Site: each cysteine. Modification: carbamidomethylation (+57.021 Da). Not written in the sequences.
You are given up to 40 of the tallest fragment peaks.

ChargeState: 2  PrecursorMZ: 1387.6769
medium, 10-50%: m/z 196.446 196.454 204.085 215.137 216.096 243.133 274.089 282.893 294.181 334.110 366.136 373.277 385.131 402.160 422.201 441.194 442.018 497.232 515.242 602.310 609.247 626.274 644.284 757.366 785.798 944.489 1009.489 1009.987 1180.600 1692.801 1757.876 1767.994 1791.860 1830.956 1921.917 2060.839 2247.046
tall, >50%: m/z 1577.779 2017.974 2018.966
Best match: ELSQADLPEVDPEENSAEFMGILIK
Confidence: 90%
Modified residues: none
Mass error: +0.9 ppm
Bond coverage: 7 of 24
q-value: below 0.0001
Protein: Exocyst complex component Sec8 (EXOC4, A0A671Z1S1)
Protein's organism: Sparus aurata
Residues the ladder does not order: E1-L2, S3-D6, P8-E9, P12-I22, L23-K25
Interpreted peaks: [(373.28, "y3"), (1577.78, "y14"), (1692.80, "y15"), (1791.86, "y16"), (2017.97, "y18"), (1009.49, "y18^2"), (243.13, "b2"), (644.28, "b6"), (757.37, "b7"), (441.19, "b4-NH3"), (626.27, "b6-H2O"), (215.14, "a2"), (402.16, "internal SQAD"), (1009.99, "y18^2 13C"), (2018.97, "y18 13C")]

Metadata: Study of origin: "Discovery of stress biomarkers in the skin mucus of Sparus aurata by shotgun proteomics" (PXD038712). The sample material stems from Sparus aurata. Sample conditions: material: skin mucus; treatment: repeated net-handling. Digestion was done with trypsin. Measurements were performed with Q Exactive as the instrument.